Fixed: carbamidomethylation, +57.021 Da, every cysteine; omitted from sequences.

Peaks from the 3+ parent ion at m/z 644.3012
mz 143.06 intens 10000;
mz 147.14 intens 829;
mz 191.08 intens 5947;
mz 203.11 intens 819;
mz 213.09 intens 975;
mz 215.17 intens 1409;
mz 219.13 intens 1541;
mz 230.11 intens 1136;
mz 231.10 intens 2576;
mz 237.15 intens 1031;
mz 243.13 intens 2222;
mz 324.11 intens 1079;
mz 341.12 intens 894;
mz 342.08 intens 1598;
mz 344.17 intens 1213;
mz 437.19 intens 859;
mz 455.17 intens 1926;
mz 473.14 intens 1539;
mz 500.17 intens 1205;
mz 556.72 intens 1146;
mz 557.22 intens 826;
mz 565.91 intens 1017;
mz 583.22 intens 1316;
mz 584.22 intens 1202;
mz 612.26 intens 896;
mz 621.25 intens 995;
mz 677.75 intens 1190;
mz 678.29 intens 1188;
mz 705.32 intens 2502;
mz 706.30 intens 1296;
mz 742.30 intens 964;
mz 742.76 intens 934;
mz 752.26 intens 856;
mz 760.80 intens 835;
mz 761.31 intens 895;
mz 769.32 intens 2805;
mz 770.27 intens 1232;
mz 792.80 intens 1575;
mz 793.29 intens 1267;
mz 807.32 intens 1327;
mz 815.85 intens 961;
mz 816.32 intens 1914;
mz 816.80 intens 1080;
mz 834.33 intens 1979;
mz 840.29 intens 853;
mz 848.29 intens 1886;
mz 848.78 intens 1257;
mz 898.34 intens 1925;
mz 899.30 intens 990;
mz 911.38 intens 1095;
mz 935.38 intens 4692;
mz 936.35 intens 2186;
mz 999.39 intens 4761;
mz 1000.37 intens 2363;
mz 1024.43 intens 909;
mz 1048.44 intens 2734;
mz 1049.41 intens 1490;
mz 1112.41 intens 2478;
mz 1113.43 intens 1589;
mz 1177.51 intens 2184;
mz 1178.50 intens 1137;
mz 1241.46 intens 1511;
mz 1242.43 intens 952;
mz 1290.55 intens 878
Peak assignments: 147.14: y1 +K, 769.32: y6, 898.34: y7 +E, 999.39: y8 +T, 500.17: y8^2, 1112.41: y9 +I, 556.72: y9^2, 1241.46: y10 +E, 621.25: y10^2, 677.75: y11^2 +L, 742.30: y12^2 +E, 792.80: y13^2 +T, 219.13: b2 +SM, 752.26: y6-NH3, 191.08: a2, 770.27: y6 isotope, 899.30: y7 isotope, 1000.37: y8 isotope, 1113.43: y9 isotope, 1242.43: y10 isotope
Sequence: SMQTELEITEGM(ox)RFDK
ID confidence: very strong, 99%
Molecular formula: C80H131N21O30S2; Monoisotopic mass: 1929.8812 Da; Error: +0.3 ppm; Share of listed intensity explained: 34%; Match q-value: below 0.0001; Protein match: Chaperonin GroEL 2 (groEL2, Q10WQ4); Taxon: Trichodesmium erythraeum; Residues whose order the peaks leave open: S1-M2, G11-D15

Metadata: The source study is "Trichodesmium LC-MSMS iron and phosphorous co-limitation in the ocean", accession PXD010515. Biological source: Trichodesmium erythraeum IMS101. Experimental condition: strain: IMS101. Protease used: trypsin. The data come from Orbitrap Fusion. Fragment masses are of low resolution, good to about 0.5 m/z.